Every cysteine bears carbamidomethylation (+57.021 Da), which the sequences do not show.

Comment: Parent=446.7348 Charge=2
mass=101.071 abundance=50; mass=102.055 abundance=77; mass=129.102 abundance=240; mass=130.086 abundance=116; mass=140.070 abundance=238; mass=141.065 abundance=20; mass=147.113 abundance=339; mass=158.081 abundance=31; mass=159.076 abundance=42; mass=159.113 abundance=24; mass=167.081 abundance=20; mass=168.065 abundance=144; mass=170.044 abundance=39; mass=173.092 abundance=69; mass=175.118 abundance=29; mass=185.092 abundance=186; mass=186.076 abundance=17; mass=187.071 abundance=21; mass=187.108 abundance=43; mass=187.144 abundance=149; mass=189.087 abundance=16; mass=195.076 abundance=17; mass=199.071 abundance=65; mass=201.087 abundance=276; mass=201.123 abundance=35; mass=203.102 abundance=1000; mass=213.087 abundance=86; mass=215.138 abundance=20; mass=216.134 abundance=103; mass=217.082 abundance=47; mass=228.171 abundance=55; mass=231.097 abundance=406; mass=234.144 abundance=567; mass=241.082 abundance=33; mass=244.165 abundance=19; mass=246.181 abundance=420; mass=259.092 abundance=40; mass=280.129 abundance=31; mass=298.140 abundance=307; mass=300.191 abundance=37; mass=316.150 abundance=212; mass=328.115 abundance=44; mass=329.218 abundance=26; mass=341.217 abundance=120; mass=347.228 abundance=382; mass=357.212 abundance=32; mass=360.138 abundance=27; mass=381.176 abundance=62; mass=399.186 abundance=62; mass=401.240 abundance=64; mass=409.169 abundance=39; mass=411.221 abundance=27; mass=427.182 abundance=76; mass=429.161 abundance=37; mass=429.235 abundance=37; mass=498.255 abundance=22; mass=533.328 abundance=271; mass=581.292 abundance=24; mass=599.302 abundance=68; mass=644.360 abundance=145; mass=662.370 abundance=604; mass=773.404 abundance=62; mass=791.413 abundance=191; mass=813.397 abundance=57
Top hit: TEESVISK 99%
Theoretical neutral mass: 891.4549 Da; Error: +0.1 ppm; Explained intensity: 69%; Residues the ladder does not order: S4-V5
Fragment assignments:
mass=101.071 abundance=50 annotation=unknown; mass=102.055 abundance=77 annotation=imm(E); mass=129.102 abundance=240 annotation=y1-H2O; mass=130.086 abundance=116 annotation=y1-NH3; mass=140.070 abundance=238 annotation=unknown; mass=141.065 abundance=20 annotation=unknown; mass=147.113 abundance=339 annotation=y1; mass=158.081 abundance=31 annotation=unknown; mass=159.076 abundance=42 annotation=unknown; mass=159.113 abundance=24 annotation=internal-SV-CO; mass=167.081 abundance=20 annotation=unknown; mass=168.065 abundance=144 annotation=unknown; mass=170.044 abundance=39 annotation=unknown; mass=173.092 abundance=69 annotation=unknown; mass=175.118 abundance=29 annotation=unknown; mass=185.092 abundance=186 annotation=unknown; mass=186.076 abundance=17 annotation=unknown; mass=187.071 abundance=21 annotation=unknown; mass=187.108 abundance=43 annotation=internal-SV; mass=187.144 abundance=149 annotation=unknown; mass=189.087 abundance=16 annotation=internal-ES-CO; mass=195.076 abundance=17 annotation=unknown; mass=199.071 abundance=65 annotation=internal-ES-H2O; mass=201.087 abundance=276 annotation=unknown; mass=201.123 abundance=35 annotation=internal-IS; mass=203.102 abundance=1000 annotation=a2; mass=213.087 abundance=86 annotation=b2-H2O; mass=215.138 abundance=20 annotation=y4-NH3^2+; mass=216.134 abundance=103 annotation=y2-H2O; mass=217.082 abundance=47 annotation=internal-ES; mass=228.171 abundance=55 annotation=unknown; mass=231.097 abundance=406 annotation=b2; mass=234.144 abundance=567 annotation=y2; mass=241.082 abundance=33 annotation=internal-EE-H2O; mass=244.165 abundance=19 annotation=unknown; mass=246.181 abundance=420 annotation=unknown; mass=259.092 abundance=40 annotation=internal-EE; mass=280.129 abundance=31 annotation=unknown; mass=298.140 abundance=307 annotation=internal-ESV-H2O; mass=300.191 abundance=37 annotation=internal-SVI; mass=316.150 abundance=212 annotation=internal-ESV; mass=328.115 abundance=44 annotation=unknown; mass=329.218 abundance=26 annotation=y3-H2O; mass=341.217 abundance=120 annotation=unknown; mass=347.228 abundance=382 annotation=y3; mass=357.212 abundance=32 annotation=unknown; mass=360.138 abundance=27 annotation=b3; mass=381.176 abundance=62 annotation=unknown; mass=399.186 abundance=62 annotation=unknown; mass=401.240 abundance=64 annotation=unknown; mass=409.169 abundance=39 annotation=unknown; mass=411.221 abundance=27 annotation=unknown; mass=427.182 abundance=76 annotation=unknown; mass=429.161 abundance=37 annotation=b4-H2O; mass=429.235 abundance=37 annotation=internal-ESVI; mass=498.255 abundance=22 annotation=unknown; mass=533.328 abundance=271 annotation=y5; mass=581.292 abundance=24 annotation=unknown; mass=599.302 abundance=68 annotation=unknown; mass=644.360 abundance=145 annotation=y6-H2O; mass=662.370 abundance=604 annotation=y6; mass=773.404 abundance=62 annotation=y7-H2O; mass=791.413 abundance=191 annotation=y7; mass=813.397 abundance=57 annotation=unknown

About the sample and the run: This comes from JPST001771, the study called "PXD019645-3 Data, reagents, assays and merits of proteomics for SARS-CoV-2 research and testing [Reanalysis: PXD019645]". Recorded for this sample: material: cells. The peptides come from proteins digested with trypsin. Data acquired on Orbitrap Fusion Lumos.